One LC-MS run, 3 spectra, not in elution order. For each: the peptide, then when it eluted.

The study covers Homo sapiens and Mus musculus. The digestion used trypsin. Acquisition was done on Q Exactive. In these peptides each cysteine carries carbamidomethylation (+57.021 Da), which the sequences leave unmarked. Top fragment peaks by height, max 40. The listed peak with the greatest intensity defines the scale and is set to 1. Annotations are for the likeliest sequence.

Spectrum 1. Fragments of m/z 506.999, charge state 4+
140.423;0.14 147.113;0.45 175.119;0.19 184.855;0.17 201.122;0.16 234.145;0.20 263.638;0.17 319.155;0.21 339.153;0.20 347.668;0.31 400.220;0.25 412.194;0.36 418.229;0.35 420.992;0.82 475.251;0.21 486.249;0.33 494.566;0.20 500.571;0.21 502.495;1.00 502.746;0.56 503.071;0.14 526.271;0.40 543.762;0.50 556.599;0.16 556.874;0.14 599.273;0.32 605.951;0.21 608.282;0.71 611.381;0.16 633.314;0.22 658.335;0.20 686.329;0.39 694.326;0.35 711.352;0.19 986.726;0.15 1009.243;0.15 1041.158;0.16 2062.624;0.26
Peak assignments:
y1	147.113
y2	234.145
b5(2+)	263.638
b6-NH3(2+)	319.155
b7-NH3(2+)	347.668
y7(2+)	400.220
b4-NH3	412.194
y4	418.229
y9(2+)	486.249
y14(3+)	500.571
prec-H2O(4+)	502.495
prec-NH3(4+)	502.746
b5	526.271
y10(2+)	543.762
y11-H2O(2+)	599.273
y11(2+)	608.282
y13(2+)	686.329
b7-NH3	694.326
b7	711.352
Proposed peptides:
- QSRGPQGVEDGDRPQPSSK	99%
Recorded at 34.4 min

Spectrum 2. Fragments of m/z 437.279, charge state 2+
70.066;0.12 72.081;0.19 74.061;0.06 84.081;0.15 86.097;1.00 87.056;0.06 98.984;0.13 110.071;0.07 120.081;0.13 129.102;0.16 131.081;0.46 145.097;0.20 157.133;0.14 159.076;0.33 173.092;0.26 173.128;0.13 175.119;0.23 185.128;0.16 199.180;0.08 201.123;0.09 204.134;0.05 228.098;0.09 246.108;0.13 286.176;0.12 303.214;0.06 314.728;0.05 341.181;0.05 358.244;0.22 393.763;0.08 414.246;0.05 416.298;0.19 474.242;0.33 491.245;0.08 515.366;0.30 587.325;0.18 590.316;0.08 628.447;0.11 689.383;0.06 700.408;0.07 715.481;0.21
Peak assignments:
Imm-V	72.081
Imm-K-NH3	84.081
Imm-L/I	86.097
a2	131.081
b2	159.076
int. SL-CO	173.128
y1	175.119
int. SL	201.123
b3-H2O	228.098
b3	246.108
y2	303.214
y5(2+)	314.728
b4-H2O	341.181
y6(2+)	358.244
y7(2+)	393.763
y3	416.298
y4	515.366
y5	628.447
y6	715.481
Proposed peptides:
- SASLVLKR	99%
Recorded at 45.4 min

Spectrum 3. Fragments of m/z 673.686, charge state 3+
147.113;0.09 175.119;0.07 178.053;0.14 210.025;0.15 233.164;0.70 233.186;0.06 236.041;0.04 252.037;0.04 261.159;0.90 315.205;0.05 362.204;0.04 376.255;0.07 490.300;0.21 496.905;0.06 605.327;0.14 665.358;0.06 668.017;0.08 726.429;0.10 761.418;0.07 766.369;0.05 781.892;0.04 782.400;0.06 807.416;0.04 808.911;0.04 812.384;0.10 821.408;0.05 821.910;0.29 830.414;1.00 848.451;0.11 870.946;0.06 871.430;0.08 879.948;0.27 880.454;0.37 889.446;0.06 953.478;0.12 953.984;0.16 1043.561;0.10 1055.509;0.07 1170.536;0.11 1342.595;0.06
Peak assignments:
y1	147.113
a2	233.164
b2	261.159
y3	376.255
y4	490.300
y5	605.327
prec-NH3(3+)	668.017
y7	761.418
y14(2+)	781.892
y14(2+) 13C	782.400
y15-H2O(2+)	821.408
y15-NH3(2+)	821.910
y15(2+)	830.414
y8	848.451
y16-H2O(2+)	870.946
y16-NH3(2+)	871.430
y16(2+)	879.948
y16(2+) 13C	880.454
y17(2+)	953.478
y17(2+) 13C	953.984
b9	1043.561
Proposed peptides:
- IFVPARNNMQSGVN[+0.9840]NTKK	95%
Recorded at 61.2 min